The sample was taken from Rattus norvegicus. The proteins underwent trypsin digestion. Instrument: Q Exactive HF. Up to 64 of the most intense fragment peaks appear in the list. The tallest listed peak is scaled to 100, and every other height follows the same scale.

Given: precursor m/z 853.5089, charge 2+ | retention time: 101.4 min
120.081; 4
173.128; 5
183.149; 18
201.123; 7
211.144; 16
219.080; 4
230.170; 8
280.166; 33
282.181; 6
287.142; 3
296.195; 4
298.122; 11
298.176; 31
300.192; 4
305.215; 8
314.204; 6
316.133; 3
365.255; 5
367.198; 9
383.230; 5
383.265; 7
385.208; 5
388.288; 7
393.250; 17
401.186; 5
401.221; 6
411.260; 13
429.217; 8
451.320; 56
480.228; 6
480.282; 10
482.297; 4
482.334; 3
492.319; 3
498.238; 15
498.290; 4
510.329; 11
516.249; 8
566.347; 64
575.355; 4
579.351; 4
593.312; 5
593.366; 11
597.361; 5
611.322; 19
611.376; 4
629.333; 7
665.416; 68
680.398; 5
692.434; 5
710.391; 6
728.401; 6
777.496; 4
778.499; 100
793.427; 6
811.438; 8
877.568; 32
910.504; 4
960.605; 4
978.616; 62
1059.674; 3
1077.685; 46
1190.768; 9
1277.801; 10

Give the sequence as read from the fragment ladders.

The precursor appears at m/z 853.5089 with charge 2+; its neutral mass is 1705.003 Da.

y ladder (C-terminus first), start = water + proton (19.018):
y1 451.320: +432.302 = K(+304.21)
y2 566.347: +115.027 = D
y3 665.416: +99.069 = V
y4 778.499: +113.083 = L/I
y5 877.568: +99.069 = V
y6 978.616: +101.048 = T
y7 1077.685: +99.069 = V
y8 1190.768: +113.083 = L/I
y9 1277.801: +87.033 = S
Spacing between the final y ion and MH+: 428.21 = an unassigned stretch

b series, reading in from the N-terminus, initial value a proton (1.007):
b2 219.080: +218.073 = a gap consistent with A + M(+15.99), or M + S
b3 316.133: +97.053 = P
b4 429.217: +113.084 = L/I
b5 516.249: +87.032 = S
b6 629.333: +113.084 = L/I
b7 728.401: +99.068 = V

Sequence with mass gaps: [gap 218.073]PLSLVTVLVDK(+304.21). Mass does not tell L from I, so L stands for either.

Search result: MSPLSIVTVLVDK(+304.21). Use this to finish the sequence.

MS accounts for the 218.073 gap (calc. 218.073).
The whole peptide comes to 1705.002 Da, against 1705.003 measured.

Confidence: 0.99
Labelled peaks: internal LS-CO = 173.13 | internal PL-CO = 183.15 | internal LS = 201.12 | internal PL = 211.14 | b2 = 219.08 | internal SPL-H2O = 280.17 | internal SIV-H2O = 282.18 | b3-H2O = 298.12 | internal SPL = 298.18 | internal SIV = 300.19 | whole tag = 305.22 | b3 = 316.13 | internal SPLS = 385.21 | a4 = 401.22 | internal PLSI = 411.26 | b4 = 429.22 | y1 = 451.32 | b5-H2O = 498.24 | internal PLSIV = 510.33 | b5 = 516.25 | y2 = 566.35 | b6-H2O = 611.32 | internal PLSIVT = 611.38 | b6 = 629.33 | y3 = 665.42 | b7-H2O = 710.39 | b7 = 728.40 | y4 = 778.50 | b8-H2O = 811.44 | y5 = 877.57 | b9-H2O = 910.50 | y6-H2O = 960.61 | y6 = 978.62 | y7-H2O = 1059.67 | y7 = 1077.69 | y8 = 1190.77 | y9 = 1277.80